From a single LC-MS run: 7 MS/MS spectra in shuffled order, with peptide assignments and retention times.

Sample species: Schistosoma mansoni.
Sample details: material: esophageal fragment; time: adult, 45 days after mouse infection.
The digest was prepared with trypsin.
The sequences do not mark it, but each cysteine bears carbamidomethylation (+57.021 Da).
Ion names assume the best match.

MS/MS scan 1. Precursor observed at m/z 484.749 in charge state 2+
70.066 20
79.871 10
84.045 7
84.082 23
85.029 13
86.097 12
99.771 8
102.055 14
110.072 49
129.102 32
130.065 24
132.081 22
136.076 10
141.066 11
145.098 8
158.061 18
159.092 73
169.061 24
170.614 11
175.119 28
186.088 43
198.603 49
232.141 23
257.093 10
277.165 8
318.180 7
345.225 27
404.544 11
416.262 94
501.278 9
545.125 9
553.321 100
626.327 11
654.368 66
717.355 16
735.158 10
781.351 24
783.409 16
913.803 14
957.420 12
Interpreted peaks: 84.045 -> immonium E-H2O, 86.097 -> immonium L/I, 102.055 -> immonium E, 110.072 -> immonium H, 169.061 -> b2-NH3, 175.119 -> y1, 186.088 -> b2, 232.141 -> y2, 277.165 -> y5 2+, 345.225 -> y3, 416.262 -> y4, 553.321 -> y5, 654.368 -> y6, 783.409 -> y7
Candidates, best first:
1. ANETHALGR - firm, 99%
RT (min): 16.2

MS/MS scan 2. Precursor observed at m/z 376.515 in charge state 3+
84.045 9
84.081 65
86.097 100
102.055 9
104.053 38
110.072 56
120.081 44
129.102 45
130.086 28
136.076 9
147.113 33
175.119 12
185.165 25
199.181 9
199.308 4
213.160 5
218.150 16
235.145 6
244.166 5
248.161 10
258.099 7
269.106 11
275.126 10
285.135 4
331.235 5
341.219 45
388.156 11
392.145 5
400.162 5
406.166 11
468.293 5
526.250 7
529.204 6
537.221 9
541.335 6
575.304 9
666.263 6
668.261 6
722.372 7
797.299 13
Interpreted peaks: 84.045 -> immonium E-H2O, 84.081 -> immonium K-NH3, 86.097 -> immonium L/I, 102.055 -> immonium E, 104.053 -> immonium M, 110.072 -> immonium H, 120.081 -> immonium F, 129.102 -> y1-H2O, 130.086 -> y1-NH3, 147.113 -> y1, 218.150 -> y2, 269.106 -> b2, 275.126 -> internal-HH, 285.135 -> internal-HF, 331.235 -> y3, 388.156 -> b3-H2O, 392.145 -> internal-FDE, 400.162 -> internal-HFD, 406.166 -> b3, 529.204 -> internal-HFDE, 537.221 -> internal-HHFD, 575.304 -> y5, 668.261 -> b5, 722.372 -> y6, 797.299 -> b6
Candidates, best first:
1. MHHFDELAK - firm, 99%
RT (min): 27.9

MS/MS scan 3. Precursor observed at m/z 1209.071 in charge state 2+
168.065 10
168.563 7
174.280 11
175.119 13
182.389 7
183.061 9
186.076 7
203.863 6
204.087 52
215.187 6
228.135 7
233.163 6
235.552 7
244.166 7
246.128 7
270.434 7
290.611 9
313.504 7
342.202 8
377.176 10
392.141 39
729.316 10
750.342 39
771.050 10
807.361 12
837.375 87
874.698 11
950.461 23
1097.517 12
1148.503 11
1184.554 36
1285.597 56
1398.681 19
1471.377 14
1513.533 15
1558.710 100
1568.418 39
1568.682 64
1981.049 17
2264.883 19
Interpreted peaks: 175.119 -> y1, 228.135 -> internal-NI, 233.163 -> a2, 377.176 -> y3, 729.316 -> b7-NH3, 750.342 -> y6, 837.375 -> y7, 950.461 -> y8, 1097.517 -> y9, 1184.554 -> y10, 1285.597 -> y11, 1398.681 -> y12, 1558.710 -> y13
Candidates, best first:
1. LFADANNICLTSFISPFESDR - good, 90%
RT (min): 80.9

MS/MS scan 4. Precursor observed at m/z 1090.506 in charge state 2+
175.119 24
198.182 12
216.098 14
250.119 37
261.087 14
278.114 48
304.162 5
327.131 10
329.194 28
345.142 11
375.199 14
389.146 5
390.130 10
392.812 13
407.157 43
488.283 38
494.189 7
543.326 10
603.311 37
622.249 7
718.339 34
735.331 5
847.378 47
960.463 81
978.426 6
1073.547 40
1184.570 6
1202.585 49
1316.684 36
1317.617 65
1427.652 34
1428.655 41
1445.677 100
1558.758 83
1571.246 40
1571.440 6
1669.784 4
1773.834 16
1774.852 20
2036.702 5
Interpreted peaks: 175.119 -> y1, 216.098 -> internal-SQ, 250.119 -> a2, 261.087 -> b2-NH3, 278.114 -> b2, 304.162 -> y2, 327.131 -> internal-ESQ-H2O, 345.142 -> internal-ESQ, 375.199 -> y3, 389.146 -> b3-H2O, 390.130 -> b3-NH3, 407.157 -> b3, 488.283 -> y4, 494.189 -> b4, 603.311 -> y5, 622.249 -> b5, 718.339 -> y6, 735.331 -> b6, 847.378 -> y7, 960.463 -> y8, 978.426 -> b8, 1073.547 -> y9, 1184.570 -> y10-H2O, 1202.585 -> y10, 1317.617 -> y11, 1428.655 -> y12-NH3, 1445.677 -> y12, 1558.758 -> y13, 1669.784 -> y14-NH3
Candidates, best first:
1. NYESQIQDEILEDDIAER - firm, 99%
RT (min): 63.1

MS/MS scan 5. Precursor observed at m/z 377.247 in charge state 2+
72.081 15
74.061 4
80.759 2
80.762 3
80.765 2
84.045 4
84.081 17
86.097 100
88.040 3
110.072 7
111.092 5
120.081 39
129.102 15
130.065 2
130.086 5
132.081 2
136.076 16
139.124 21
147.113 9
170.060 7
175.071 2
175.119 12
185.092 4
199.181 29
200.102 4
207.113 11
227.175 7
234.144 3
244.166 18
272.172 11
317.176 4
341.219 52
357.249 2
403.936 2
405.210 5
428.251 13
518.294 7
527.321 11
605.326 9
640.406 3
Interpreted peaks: 72.081 -> immonium V, 84.081 -> immonium K-NH3, 86.097 -> immonium L/I, 129.102 -> y1-H2O, 130.086 -> y1-NH3, 147.113 -> y1, 185.092 -> internal-SP, 199.181 -> a2, 227.175 -> b2, 244.166 -> y2, 341.219 -> y3, 428.251 -> y4, 527.321 -> y5, 640.406 -> y6
Candidates, best first:
1. LLVSPPK - firm, 99%
RT (min): 33.7

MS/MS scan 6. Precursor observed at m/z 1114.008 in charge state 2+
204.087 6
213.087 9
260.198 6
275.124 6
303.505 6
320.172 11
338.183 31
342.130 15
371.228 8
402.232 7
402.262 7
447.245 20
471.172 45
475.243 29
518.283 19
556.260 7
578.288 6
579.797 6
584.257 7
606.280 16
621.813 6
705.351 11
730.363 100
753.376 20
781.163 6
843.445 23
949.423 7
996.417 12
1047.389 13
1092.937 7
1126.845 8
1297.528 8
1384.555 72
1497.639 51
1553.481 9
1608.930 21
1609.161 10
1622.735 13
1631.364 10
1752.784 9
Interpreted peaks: 213.087 -> internal-PD, 260.198 -> y2, 275.124 -> internal-HH, 320.172 -> b3-H2O, 338.183 -> b3, 342.130 -> internal-PDE, 371.228 -> y3-H2O, 447.245 -> a4, 471.172 -> internal-PDEE, 475.243 -> b4, 518.283 -> y4, 578.288 -> a5, 584.257 -> internal-PDEEI, 606.280 -> b5, 705.351 -> b6, 730.363 -> y6, 843.445 -> y7, 996.417 -> b8, 1384.555 -> b11, 1497.639 -> b12, 1752.784 -> y14
Candidates, best first:
1. SIHHMVCMCLDIPDEEIK - firm, 99%
RT (min): 53.3

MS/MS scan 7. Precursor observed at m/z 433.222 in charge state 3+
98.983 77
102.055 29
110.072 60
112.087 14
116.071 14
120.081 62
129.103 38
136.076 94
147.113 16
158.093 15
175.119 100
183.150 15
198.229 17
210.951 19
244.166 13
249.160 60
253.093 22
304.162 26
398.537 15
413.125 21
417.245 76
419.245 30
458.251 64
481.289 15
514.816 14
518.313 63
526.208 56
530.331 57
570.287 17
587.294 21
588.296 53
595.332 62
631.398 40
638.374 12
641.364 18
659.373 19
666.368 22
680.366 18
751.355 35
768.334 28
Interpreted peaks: 102.055 -> immonium E, 110.072 -> immonium H, 112.087 -> immonium R-NH3, 158.093 -> y1-NH3, 175.119 -> y1, 304.162 -> y2, 413.125 -> internal-CHD, 417.245 -> y3, 526.208 -> b4, 530.331 -> y4, 641.364 -> y5-H2O, 659.373 -> y5, 768.334 -> b6
Candidates, best first:
1. LCHDLELLER - firm, 99%
RT (min): 44.1